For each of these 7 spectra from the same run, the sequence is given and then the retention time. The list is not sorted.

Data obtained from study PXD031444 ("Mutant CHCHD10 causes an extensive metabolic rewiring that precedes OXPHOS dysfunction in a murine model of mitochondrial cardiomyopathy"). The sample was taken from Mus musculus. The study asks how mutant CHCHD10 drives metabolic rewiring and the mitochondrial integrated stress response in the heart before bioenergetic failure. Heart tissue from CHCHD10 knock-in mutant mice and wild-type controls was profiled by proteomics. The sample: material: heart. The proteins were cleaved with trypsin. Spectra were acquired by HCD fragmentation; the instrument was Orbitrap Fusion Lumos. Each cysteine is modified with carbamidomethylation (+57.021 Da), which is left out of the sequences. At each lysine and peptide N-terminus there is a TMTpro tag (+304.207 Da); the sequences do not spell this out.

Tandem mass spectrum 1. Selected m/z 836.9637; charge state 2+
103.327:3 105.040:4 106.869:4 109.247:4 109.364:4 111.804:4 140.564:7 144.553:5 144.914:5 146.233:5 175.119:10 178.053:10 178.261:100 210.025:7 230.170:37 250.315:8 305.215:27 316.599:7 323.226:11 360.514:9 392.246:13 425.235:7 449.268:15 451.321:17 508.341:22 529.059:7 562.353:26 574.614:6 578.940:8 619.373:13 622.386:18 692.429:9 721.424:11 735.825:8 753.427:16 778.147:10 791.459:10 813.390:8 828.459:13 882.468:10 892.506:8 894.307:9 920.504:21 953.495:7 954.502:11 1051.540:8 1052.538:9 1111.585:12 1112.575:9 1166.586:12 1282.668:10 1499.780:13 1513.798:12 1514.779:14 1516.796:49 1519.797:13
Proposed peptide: SGLGTAEMNGK (99%)
Ions assigned: 451.32 y1 +K, 508.34 y2 +G, 622.39 y3 +N, 753.43 y4 +M, 882.47 y5 +E, 953.50 y6 +A, 1111.59 y8 +GT, 392.25 b1 +S, 449.27 b2 +G, 562.35 b3 +L, 619.37 b4 +G, 791.46 b6 +TA, 920.50 b7 +E, 1051.54 b8 +M, 892.51 a7, 828.46 precursor-NH3²⁺, 305.22 intact tag, 1052.54 b8 isotope
Recorded at 37.4 min

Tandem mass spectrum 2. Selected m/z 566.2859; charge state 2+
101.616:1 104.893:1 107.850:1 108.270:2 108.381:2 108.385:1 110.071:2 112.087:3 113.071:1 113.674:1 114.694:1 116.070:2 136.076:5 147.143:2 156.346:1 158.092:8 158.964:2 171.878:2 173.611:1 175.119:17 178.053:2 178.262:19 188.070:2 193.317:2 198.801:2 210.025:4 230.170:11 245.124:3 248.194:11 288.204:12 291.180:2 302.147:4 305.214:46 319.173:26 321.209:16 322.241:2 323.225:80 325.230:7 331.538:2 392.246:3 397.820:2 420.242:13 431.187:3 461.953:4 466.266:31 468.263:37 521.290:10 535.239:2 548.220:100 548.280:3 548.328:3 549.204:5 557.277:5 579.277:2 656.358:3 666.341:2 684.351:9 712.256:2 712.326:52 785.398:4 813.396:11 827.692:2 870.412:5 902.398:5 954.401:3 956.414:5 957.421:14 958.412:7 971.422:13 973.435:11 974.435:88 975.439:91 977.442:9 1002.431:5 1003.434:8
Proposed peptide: DTYEGSR (95%)
Ions assigned: 175.12 y1 +R, 319.17 y3 +GS, 712.33 y6 +TYE, 420.24 b1 +D, 521.29 b2 +T, 684.35 b3 +Y, 813.40 b4 +E, 870.41 b5 +G, 158.09 y1-NH3, 245.12 y2-NH3, 302.15 y3-NH3, 431.19 y4-NH3, 666.34 b3-H2O, 392.25 a1, 656.36 a3, 785.40 a4, 557.28 precursor-H2O²⁺, 112.09 immonium R-NH3, 136.08 immonium Y, 305.21 intact tag
Recorded at 11.6 min

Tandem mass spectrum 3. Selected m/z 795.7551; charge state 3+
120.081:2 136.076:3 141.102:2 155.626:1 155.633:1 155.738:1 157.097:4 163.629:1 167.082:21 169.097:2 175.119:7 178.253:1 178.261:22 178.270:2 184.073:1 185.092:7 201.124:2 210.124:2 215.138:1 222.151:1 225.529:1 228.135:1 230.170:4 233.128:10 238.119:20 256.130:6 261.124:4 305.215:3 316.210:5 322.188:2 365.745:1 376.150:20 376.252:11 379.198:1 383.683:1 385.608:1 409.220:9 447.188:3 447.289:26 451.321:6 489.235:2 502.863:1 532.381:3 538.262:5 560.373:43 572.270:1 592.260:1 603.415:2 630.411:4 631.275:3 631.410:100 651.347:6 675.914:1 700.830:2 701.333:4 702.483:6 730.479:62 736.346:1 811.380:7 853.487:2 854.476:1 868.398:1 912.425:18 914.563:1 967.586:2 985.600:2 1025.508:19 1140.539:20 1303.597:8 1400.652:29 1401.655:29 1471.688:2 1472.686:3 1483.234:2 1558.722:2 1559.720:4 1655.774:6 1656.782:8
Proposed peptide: AAIAVPSAPYDITCLESFR (99%)
Ions assigned: 175.12 y1 +R, 322.19 y2 +F, 409.22 y3 +S, 538.26 y4 +E, 651.35 y5 +L, 811.38 y6 +C, 912.43 y7 +T, 1025.51 y8 +I, 1140.54 y9 +D, 1303.60 y10 +Y, 1400.65 y11 +P, 700.83 y11²⁺, 1471.69 y12 +A, 736.35 y12²⁺, 1558.72 y13 +S, 1655.77 y14 +P, 376.25 b1 +A, 447.29 b2 +A, 560.37 b3 +I, 631.41 b4 +A, 730.48 b5 +V, 914.56 b7 +PS, 985.60 b8 +A, 261.12 y4-NH3²⁺, 967.59 b8-H2O, 532.38 a3, 603.42 a4, 702.48 a5, 141.10 internal AP-CO, 157.10 internal PS-CO, 167.08 internal PS-H2O, 169.10 internal AP, 185.09 internal PS, 215.14 internal IT, 238.12 internal PSA-H2O, 256.13 internal PSA, 376.15 internal PYD, 447.19 internal APYD, 489.24 internal PYDI, 631.28 internal PSAPYD, 120.08 immonium F, 136.08 immonium Y, 305.22 intact tag, 701.33 y11²⁺ isotope, 1401.66 y11 isotope, 1472.69 y12 isotope, 1559.72 y13 isotope, 1656.78 y14 isotope
Recorded at 93.7 min

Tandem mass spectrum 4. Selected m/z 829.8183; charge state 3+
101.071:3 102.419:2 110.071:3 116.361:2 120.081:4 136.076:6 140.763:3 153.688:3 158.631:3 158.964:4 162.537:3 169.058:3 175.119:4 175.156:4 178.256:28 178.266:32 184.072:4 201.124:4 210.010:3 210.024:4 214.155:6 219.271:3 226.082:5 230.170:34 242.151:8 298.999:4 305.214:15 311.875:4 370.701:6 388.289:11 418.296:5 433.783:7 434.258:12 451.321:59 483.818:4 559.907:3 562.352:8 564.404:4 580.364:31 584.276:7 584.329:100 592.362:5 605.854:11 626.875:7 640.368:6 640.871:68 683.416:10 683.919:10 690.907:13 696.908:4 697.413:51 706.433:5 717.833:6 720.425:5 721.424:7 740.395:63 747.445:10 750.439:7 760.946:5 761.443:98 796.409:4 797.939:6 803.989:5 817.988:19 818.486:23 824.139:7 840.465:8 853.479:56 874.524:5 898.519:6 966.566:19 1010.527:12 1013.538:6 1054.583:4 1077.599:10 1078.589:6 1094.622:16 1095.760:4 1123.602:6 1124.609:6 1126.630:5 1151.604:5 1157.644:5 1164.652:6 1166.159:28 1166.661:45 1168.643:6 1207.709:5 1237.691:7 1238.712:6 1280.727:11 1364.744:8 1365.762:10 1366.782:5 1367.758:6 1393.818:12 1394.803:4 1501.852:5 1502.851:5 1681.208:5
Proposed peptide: EKGEDLIQILCEK (99%)
Ions assigned: 451.32 y1 +K, 580.36 y2 +E, 740.40 y3 +C, 370.70 y3²⁺, 853.48 y4 +L, 966.57 y5 +I, 1094.62 y6 +Q, 1207.71 y7 +I, 434.26 b1 +E, 433.78 b2²⁺ +K, 584.33 b5²⁺ +GED, 1280.73 b6 +L, 640.87 b6²⁺, 1393.82 b7 +I, 697.41 b7²⁺, 761.44 b8²⁺ +Q, 817.99 b9²⁺ +I, 874.52 b10²⁺ +L, 562.35 y2-H2O, 1077.60 y6-NH3, 824.14 precursor-NH3³⁺, 214.16 internal IQ-CO, 242.15 internal IQ, 101.07 immonium Q, 305.21 intact tag, 818.49 b9²⁺ isotope
Recorded at 83.5 min

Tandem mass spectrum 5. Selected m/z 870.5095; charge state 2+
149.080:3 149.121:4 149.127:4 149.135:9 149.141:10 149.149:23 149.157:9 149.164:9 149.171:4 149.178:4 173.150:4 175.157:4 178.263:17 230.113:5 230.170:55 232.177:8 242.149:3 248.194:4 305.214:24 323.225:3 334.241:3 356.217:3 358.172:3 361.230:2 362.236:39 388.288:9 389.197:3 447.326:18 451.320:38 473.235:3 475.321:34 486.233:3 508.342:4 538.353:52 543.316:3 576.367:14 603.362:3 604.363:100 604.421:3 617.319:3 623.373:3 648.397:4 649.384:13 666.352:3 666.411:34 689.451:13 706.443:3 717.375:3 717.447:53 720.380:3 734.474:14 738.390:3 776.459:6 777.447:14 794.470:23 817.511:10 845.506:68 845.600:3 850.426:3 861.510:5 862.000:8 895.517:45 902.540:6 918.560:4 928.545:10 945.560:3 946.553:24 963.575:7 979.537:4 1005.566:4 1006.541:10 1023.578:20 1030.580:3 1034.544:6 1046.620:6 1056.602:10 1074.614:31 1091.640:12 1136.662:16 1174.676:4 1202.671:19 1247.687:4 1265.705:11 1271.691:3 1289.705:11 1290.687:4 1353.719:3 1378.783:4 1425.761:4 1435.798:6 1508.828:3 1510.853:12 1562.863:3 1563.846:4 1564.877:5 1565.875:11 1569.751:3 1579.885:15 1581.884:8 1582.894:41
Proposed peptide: GLELQTQQSK (99%)
Ions assigned: 451.32 y1 +K, 538.35 y2 +S, 666.41 y3 +Q, 794.47 y4 +Q, 895.52 y5 +T, 1023.58 y6 +Q, 1136.66 y7 +L, 1265.71 y8 +E, 1378.78 y9 +L, 362.24 b1 +G, 475.32 b2 +L, 604.36 b3 +E, 717.45 b4 +L, 845.51 b5 +Q, 946.55 b6 +T, 1074.61 b7 +Q, 1202.67 b8 +Q, 1289.71 b9 +S, 648.40 y3-H2O, 649.38 y3-NH3, 776.46 y4-H2O, 777.45 y4-NH3, 1005.57 y6-H2O, 1006.54 y6-NH3, 1247.69 y8-H2O, 928.55 b6-H2O, 1056.60 b7-H2O, 1271.69 b9-H2O, 334.24 a1, 447.33 a2, 576.37 a3, 689.45 a4, 817.51 a5, 918.56 a6, 1046.62 a7, 1174.68 a8, 861.51 precursor-H2O²⁺, 862.00 precursor-NH3²⁺, 230.11 internal QT, 242.15 internal LQ, 356.22 internal LEL, 358.17 internal QTQ, 486.23 internal QTQQ, 305.21 intact tag
Recorded at 41.8 min

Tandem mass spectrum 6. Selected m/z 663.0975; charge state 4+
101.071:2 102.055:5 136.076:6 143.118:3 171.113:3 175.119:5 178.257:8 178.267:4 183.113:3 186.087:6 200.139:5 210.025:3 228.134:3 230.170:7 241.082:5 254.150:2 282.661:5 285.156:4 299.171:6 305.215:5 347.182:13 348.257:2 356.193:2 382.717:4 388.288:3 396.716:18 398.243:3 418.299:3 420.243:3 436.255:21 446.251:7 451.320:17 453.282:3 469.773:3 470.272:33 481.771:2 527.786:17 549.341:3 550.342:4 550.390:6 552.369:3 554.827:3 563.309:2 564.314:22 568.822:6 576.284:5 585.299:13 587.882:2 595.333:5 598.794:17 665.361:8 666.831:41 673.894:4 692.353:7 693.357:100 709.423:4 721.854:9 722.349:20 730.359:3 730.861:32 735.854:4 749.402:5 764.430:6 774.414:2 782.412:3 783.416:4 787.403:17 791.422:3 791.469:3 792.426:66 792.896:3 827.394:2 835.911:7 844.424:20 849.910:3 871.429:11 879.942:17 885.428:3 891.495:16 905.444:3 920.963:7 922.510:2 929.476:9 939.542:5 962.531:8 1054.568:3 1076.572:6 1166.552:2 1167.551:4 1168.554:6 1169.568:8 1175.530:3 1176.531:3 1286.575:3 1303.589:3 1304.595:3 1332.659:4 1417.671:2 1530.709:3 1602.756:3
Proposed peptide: MQEVVANLQYDDGSGMKR (99%)
Ions assigned: 175.12 y1 +R, 398.24 y4²⁺ +GMK, 939.54 y6 +GS, 470.27 y6²⁺, 1054.57 y7 +D, 527.79 y7²⁺, 585.30 y8²⁺ +D, 1332.66 y9 +Y, 666.83 y9²⁺, 730.86 y10²⁺ +Q, 787.40 y11²⁺ +L, 844.42 y12²⁺ +N, 879.94 y13²⁺ +A, 929.48 y14²⁺ +V, 436.26 b1 +M, 564.31 b2 +Q, 693.36 b3 +E, 792.43 b4 +V, 891.50 b5 +V, 962.53 b6 +A, 1076.57 b7 +N, 922.51 y6-NH3, 721.85 y10-H2O²⁺, 722.35 y10-NH3²⁺, 835.91 y12-NH3²⁺, 871.43 y13-NH3²⁺, 920.96 y14-NH3²⁺, 774.41 b4-H2O, 665.36 a3, 764.43 a4, 143.12 internal VA-CO, 171.11 internal VA, 186.09 internal AN, 200.14 internal NL-CO, 228.13 internal NL, 285.16 internal VAN, 299.17 internal ANL, 356.19 internal NLQ, 101.07 immonium Q, 102.06 immonium E, 136.08 immonium Y, 305.22 intact tag
Recorded at 66.3 min

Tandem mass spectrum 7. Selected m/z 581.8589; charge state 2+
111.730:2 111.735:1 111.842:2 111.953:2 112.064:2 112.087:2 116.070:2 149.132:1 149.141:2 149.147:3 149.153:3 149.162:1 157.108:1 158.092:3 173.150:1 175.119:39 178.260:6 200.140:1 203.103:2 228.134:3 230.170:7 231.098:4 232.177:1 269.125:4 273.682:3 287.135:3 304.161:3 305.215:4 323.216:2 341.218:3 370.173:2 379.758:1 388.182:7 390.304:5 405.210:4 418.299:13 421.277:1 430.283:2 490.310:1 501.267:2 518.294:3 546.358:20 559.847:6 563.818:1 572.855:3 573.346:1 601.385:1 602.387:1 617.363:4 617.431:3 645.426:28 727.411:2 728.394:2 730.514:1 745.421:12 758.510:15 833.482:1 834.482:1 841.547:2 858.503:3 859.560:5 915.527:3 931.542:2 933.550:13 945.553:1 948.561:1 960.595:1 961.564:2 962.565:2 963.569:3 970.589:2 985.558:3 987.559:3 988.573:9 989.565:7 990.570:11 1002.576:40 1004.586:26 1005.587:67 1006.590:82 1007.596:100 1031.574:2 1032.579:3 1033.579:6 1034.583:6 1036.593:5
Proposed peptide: IQVITER (99%)
Ions assigned: 175.12 y1 +R, 304.16 y2 +E, 405.21 y3 +T, 518.29 y4 +I, 617.36 y5 +V, 745.42 y6 +Q, 418.30 b1 +I, 546.36 b2 +Q, 645.43 b3 +V, 758.51 b4 +I, 859.56 b5 +T, 157.11 y1-H2O, 158.09 y1-NH3, 287.14 y2-NH3, 388.18 y3-NH3, 501.27 y4-NH3, 727.41 y6-H2O, 728.39 y6-NH3, 841.55 b5-H2O, 970.59 b6-H2O, 390.30 a1, 617.43 a3, 730.51 a4, 572.86 precursor-H2O²⁺, 573.35 precursor-NH3²⁺, 341.22 internal QVI, 112.09 immonium R-NH3, 305.22 intact tag
Recorded at 43.6 min